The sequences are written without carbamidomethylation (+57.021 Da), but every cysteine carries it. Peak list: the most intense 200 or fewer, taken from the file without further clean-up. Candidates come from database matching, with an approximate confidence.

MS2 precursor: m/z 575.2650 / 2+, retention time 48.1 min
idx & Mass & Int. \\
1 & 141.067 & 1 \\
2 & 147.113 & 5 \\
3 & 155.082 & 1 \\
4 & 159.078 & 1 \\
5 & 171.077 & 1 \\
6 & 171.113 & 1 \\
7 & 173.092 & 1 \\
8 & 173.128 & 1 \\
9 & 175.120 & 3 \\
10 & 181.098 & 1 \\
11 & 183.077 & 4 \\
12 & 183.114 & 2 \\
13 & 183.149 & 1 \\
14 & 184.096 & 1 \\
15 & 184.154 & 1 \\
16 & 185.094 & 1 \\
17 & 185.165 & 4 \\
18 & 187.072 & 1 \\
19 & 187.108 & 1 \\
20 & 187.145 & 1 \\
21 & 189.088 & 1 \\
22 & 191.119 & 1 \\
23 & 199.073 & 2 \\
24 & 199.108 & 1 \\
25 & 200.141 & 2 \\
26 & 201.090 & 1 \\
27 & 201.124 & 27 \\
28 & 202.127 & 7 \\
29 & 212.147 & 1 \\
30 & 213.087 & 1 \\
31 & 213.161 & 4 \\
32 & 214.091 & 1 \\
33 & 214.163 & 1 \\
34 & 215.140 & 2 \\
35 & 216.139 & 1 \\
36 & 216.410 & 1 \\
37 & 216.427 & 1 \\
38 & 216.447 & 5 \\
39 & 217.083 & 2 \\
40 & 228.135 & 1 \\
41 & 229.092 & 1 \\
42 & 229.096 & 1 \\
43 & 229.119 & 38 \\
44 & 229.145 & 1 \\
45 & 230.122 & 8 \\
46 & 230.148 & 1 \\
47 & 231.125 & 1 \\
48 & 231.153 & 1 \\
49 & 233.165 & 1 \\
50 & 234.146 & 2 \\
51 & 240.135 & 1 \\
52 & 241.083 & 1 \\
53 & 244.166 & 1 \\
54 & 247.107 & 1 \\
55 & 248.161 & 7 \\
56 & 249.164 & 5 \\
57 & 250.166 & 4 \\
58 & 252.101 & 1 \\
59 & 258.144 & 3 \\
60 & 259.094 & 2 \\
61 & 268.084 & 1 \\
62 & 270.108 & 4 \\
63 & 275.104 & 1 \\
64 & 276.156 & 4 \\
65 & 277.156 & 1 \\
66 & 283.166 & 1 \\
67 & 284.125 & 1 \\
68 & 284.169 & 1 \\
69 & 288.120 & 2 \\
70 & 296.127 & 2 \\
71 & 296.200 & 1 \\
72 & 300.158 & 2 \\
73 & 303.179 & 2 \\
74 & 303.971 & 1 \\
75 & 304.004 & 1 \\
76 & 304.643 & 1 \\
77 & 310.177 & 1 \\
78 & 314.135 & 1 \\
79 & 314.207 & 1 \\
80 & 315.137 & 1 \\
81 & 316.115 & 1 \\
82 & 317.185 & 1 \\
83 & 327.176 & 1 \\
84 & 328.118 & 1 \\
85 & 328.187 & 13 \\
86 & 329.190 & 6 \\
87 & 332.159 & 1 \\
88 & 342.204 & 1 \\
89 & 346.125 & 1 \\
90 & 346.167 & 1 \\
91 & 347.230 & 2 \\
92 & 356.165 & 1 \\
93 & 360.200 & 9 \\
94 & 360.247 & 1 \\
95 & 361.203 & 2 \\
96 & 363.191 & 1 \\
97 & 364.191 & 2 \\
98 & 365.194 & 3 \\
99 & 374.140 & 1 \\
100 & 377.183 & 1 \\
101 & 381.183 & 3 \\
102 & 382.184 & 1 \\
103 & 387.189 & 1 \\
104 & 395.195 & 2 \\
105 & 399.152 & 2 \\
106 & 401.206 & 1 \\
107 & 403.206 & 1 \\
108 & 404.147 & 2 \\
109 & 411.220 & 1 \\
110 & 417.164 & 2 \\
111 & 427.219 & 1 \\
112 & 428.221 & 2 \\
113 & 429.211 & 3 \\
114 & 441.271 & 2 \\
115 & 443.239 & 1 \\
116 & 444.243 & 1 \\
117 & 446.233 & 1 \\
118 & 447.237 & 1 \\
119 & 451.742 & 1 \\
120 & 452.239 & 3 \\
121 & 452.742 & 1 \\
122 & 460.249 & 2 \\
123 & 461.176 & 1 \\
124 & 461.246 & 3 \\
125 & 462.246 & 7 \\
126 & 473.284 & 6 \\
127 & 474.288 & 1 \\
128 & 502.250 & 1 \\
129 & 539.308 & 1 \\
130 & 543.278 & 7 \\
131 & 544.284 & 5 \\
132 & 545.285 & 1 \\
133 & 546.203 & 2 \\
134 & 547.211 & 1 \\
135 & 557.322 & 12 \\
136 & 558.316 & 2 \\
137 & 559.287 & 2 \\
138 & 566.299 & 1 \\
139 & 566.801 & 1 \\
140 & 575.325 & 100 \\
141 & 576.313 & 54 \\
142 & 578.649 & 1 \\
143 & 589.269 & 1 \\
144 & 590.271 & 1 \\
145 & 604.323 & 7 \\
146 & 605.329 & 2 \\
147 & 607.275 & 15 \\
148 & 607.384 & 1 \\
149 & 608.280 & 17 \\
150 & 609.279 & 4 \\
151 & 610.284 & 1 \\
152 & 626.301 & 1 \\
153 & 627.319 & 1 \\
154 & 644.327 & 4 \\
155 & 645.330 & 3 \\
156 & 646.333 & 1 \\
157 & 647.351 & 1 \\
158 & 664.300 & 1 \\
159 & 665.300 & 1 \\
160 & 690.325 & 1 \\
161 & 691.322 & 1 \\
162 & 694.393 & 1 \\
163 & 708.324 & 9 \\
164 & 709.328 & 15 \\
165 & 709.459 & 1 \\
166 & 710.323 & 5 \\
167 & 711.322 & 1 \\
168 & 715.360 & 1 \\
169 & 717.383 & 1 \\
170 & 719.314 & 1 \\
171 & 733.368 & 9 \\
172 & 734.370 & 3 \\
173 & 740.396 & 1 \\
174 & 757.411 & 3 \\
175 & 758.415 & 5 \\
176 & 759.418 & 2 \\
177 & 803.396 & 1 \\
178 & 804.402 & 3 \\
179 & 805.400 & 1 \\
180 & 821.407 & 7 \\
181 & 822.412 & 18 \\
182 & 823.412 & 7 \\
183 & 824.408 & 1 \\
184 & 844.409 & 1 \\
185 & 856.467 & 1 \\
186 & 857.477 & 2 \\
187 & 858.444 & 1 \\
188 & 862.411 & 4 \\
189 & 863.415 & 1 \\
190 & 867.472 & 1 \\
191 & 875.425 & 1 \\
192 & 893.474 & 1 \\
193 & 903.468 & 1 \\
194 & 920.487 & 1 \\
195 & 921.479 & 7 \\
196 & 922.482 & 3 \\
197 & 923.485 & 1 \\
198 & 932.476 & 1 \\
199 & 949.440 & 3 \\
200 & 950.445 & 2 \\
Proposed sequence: (ac)-SASEEMLGGAR (confident)
Modifications: acetylation on the N-terminus; Explained intensity: 11%; Bond coverage: 8 of 10; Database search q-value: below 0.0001; Order taken from the database: S1-A2, G9-A10
Peak labels:
360.200 y4
733.368 y7
604.323 y6
473.284 y5
270.108 b3-H2O
183.077 b2-H2O
862.411 y8
734.370 y7 iso1
949.440 y9
175.120 y1
546.203 b5
399.152 b4-H2O
605.329 y6 iso1
361.203 y4 iso1
417.164 b4
288.120 b3
303.179 y3
950.445 y9 iso1
863.415 y8 iso1
474.288 y5 iso1
715.360 y7-H2O
201.090 b2
547.211 b5 iso1
173.092 a2
844.409 y8-H2O
Probably co-isolated: DLVLTPEM(ox)SK/2 at m/z 574.80, with y1 147.113, b2 229.119, y2 234.146, b3 328.187, y3 381.183, b4 441.271, y5 607.275, y6 708.324, y7 821.407

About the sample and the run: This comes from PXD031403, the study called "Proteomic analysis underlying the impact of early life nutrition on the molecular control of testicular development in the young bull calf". Sample origin: Bos taurus. Sample details: material: testes parenchyma. enzyme=trypsin. The spectra come from Q Exactive, and fragmentation was by HCD.